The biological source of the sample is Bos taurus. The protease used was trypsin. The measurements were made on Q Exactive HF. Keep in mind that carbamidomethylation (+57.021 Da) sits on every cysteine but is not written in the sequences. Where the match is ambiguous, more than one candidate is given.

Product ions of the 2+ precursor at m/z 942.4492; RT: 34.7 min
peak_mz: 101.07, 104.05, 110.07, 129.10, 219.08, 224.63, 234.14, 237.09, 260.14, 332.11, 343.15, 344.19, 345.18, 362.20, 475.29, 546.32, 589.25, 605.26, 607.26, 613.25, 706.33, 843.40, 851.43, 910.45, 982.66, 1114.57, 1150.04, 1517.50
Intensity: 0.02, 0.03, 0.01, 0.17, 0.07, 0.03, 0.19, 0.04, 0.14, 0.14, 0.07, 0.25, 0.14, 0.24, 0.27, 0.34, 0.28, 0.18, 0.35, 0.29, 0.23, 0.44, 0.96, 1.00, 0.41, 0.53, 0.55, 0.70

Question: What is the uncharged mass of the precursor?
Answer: Neutral mass = 2 × (m/z − 1.00728) = 1882.884 Da.

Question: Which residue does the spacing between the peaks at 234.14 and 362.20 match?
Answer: That is a gap of 128.06, so it matches glutamine (Q) (residue mass 128.06).

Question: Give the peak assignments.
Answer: {"234.14": "y2", "362.20": "y3", "475.29": "y4", "546.32": "y5", "219.08": "b2", "607.26": "b5", "706.33": "b6", "613.25": "b10 2+", "129.10": "y1-H2O", "344.19": "y3-H2O", "345.18": "y3-NH3", "1114.57": "y10-CH4SO", "332.11": "b3-H2O", "589.25": "b5-H2O", "910.45": "precursor-CH4SO 2+", "101.07": "immonium Q", "104.05": "immonium M"}

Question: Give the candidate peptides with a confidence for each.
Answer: MSMKEVDEQM[+15.9949]LAIQSK
Confidence in the match: 99%
Alternatives: none found

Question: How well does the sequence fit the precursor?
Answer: Theoretical m/z = 942.4492, thus error = 0.0 ppm.

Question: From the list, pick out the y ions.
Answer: y2, y3, y4 and y5.

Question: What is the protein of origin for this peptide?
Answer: Tubulin beta-3 chain (TUBB3, Q2T9S0), residues 321 to 336.

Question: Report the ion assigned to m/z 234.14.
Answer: What appears at m/z 234.14 is y2, namely the last 2 residues (SK), charge 1+.